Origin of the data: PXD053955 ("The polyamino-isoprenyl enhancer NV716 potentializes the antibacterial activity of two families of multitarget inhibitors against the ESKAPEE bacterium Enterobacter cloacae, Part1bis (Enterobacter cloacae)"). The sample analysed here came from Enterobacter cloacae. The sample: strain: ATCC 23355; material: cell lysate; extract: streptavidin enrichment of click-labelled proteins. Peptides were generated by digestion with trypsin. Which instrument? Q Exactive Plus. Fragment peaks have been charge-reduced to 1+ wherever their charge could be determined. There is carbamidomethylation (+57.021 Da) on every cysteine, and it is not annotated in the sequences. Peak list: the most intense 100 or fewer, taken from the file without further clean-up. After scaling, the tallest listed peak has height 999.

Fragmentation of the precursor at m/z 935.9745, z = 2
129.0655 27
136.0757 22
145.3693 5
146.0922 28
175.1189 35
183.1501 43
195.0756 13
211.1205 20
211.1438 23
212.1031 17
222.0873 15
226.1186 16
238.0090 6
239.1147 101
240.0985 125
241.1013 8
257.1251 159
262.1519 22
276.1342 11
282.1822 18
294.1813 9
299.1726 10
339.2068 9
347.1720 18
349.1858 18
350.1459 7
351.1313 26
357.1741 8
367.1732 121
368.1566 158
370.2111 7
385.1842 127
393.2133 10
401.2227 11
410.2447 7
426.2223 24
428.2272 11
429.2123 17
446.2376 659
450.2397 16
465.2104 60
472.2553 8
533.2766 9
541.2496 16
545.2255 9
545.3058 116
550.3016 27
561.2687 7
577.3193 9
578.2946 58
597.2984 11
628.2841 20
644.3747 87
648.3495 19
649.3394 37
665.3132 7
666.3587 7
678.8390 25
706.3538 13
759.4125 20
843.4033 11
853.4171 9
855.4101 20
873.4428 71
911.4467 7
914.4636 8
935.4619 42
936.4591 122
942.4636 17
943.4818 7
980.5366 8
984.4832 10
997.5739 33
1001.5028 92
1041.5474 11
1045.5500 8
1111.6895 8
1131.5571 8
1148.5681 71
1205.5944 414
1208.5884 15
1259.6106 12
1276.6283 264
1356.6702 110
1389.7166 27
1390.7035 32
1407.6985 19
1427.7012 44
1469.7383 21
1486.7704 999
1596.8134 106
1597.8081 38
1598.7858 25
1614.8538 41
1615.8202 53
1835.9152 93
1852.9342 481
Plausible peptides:
#1 QQQPLAGFQNDVVPSSR	99%
Modified residues: none
Calculated mass: 1869.9333 Da
Explained intensity: 72%
Organism: Enterobacter cloacae
Precursor neutral mass: 1869.934 Da
Residues whose order the peaks leave open: N10-D11
Explained peaks: y14 at 1486.7704, y4 at 446.2376, y11 at 1205.5944, y12 at 1276.6283, b2 at 257.1251, b3-NH3 at 368.1566, b3 at 385.1842, b2-NH3 at 240.0985, b3-H2O at 367.1732, y5 at 545.3058, y15-H2O at 1596.8134, b2-H2O at 239.1147, y9 at 1001.5028, y6 at 644.3747, y8 at 873.4428, y10 at 1148.5681, b4-NH3 at 465.2104, b5-NH3 at 578.2946, int. PL-CO at 183.1501, y15-H2O M+1 at 1597.8081, y1 at 175.1189, y13 M+1 at 1390.7035, y13 at 1389.7166, int. AG at 129.0655, y15-H2O M+2 at 1598.7858, int. PL at 211.1438, y2 at 262.1519, y14-NH3 at 1469.7383, b6-H2O at 648.3495, b13-H2O at 1407.6985, y3 at 349.1858, int. PLA at 282.1822, y4-NH3 at 429.2123, int. QP at 226.1186, b7-NH3 at 706.3538, y12-NH3 at 1259.6106, int. FQ at 276.1342, y4-H2O at 428.2272, y9-NH3 at 984.4832, b8-NH3 at 853.4171, int. QPL at 339.2068, b2-NH3 M+1 at 241.1013, b6 at 666.3587, int. QPLA at 410.2447